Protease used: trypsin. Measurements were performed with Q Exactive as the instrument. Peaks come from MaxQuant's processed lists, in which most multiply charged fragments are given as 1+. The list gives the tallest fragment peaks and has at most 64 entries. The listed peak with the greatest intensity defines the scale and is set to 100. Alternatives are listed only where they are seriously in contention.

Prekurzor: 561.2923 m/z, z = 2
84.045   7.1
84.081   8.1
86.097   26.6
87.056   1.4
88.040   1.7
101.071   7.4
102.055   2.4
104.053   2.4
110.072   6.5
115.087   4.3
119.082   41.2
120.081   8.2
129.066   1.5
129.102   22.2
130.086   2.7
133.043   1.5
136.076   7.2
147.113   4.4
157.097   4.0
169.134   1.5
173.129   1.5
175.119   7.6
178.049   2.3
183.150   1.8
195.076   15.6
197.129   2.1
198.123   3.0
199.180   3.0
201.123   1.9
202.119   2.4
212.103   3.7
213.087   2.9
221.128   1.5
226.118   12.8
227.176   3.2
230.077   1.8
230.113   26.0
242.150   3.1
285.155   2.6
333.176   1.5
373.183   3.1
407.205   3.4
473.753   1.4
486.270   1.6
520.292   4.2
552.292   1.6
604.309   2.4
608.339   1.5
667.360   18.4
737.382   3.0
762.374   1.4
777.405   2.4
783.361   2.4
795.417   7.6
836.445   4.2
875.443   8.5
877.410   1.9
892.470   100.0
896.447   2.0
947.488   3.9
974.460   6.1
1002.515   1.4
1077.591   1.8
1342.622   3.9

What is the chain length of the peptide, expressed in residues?
It has 9 residues.

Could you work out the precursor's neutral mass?
Computed: 1120.570 Da. Method: (m/z − 1.00728) × 2.

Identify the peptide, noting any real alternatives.
  TQPQFITMR, 99%

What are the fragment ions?
892.470 y7; 86.097 imm. L/I; 230.113 b2; 667.360 y5; 226.118 int(QP); 875.443 y7-NH3; 120.081 imm. F; 795.417 y6; 175.119 y1; 101.071 imm. Q; 84.045 imm. Q-NH3; 520.292 y4; 212.103 b2-H2O; 407.205 y3; 198.123 int(QP-CO); 213.087 b2-NH3; 202.119 a2; 777.405 y6-H2O; 104.053 imm. M; 552.292 p-H2O++; 486.270 int(PQFI); 1002.515 y8-H2O

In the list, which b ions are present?
b2.

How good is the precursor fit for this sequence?
The calculated value is m/z 561.2922, and the resulting error is +0.1 ppm.

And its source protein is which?
UV excision repair protein RAD23 (NEMVEDRAFT_v1g246958, A7SRL4), residues 235 to 243.